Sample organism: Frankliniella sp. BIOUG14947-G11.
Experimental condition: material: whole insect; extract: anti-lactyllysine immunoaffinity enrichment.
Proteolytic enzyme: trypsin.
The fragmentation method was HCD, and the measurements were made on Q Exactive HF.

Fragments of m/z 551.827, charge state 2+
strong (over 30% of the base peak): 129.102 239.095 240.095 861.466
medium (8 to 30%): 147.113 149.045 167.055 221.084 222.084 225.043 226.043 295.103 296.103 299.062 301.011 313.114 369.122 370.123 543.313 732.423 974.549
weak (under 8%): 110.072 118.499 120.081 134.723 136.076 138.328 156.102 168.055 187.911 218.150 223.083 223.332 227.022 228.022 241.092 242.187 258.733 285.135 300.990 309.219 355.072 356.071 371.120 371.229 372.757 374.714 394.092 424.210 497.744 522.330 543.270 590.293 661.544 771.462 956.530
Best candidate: KLESK[+72.0211]LNAK (0.90)
Molecular formula: C48H87N13O16; Calculated mass: 1101.6394 Da; Measured neutral mass: 1101.639 Da; Residues the ladder does not order: S4-L6
Ion assignments: 129.10 = y1-18; 147.11 = y1; 218.15 = y2; 242.19 = b2; 371.23 = b3; 543.31 = parent-17^2; 732.42 = y6; 771.46 = b6; 861.47 = y7; 956.53 = b8; 974.55 = y8